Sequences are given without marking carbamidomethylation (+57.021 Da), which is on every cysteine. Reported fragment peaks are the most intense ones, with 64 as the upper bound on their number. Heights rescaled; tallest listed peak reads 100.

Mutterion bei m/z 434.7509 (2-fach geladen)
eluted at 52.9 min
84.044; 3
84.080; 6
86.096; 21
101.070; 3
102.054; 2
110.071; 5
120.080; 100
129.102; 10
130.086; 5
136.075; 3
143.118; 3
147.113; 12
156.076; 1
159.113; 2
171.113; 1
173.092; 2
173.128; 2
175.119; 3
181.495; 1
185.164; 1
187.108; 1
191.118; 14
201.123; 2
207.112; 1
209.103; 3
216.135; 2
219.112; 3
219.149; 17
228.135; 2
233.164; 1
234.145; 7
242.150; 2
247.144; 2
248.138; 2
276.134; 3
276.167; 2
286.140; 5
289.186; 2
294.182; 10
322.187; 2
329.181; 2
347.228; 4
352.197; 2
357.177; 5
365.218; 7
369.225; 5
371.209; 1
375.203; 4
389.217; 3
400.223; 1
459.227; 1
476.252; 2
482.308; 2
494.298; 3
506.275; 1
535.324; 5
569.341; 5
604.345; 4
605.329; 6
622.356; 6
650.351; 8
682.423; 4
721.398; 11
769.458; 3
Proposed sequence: FVQFLSK, almost certain, 99%
Modifications: none
Calculated monoisotopic mass: 867.4854 Da
Precursor error: +2.1 ppm
Cleavages seen: 5 of 6
Protein match: Translation initiation factor sui1 protein (TGME49_211410, S8FCJ4)
Species: Toxoplasma gondii
Precursor neutral mass: 867.487 Da
Fragment matches:
* 147.11 = y1+
* 234.15 = y2+
* 347.23 = y3+
* 494.30 = y4+
* 622.36 = y5+
* 247.14 = b2+
* 375.20 = b3+
* 129.10 = y1-H2O+
* 130.09 = y1-NH3+
* 216.14 = y2-H2O+
* 604.35 = y5-H2O+
* 605.33 = y5-NH3+
* 219.15 = a2+
* 173.13 = internal LS-CO
* 201.12 = internal LS
* 228.14 = internal VQ
* 248.14 = internal QF-CO
* 276.13 = internal QF
* 389.22 = internal QFL
* 476.25 = internal QFLS
* 84.04 = immonium Q-NH3
* 84.08 = immonium K-NH3
* 86.10 = immonium L/I
* 101.07 = immonium Q
* 120.08 = immonium F
Probable second peptide in the scan: VSLSLPPR, charge 2, m/z 434.77; its peaks: y1+ 175.12, b2+ 187.11, y3+ 369.23, y4+ 482.31, y5+ 569.34, y6+ 682.42, y7+ 769.46

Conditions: Sample origin: Toxoplasma gondii ME49. Experimental condition: strain: ME49; extract: in-gel tryptic digest. Peptides were generated by digestion with trypsin. The experiment used Orbitrap Eclipse as its mass spectrometer.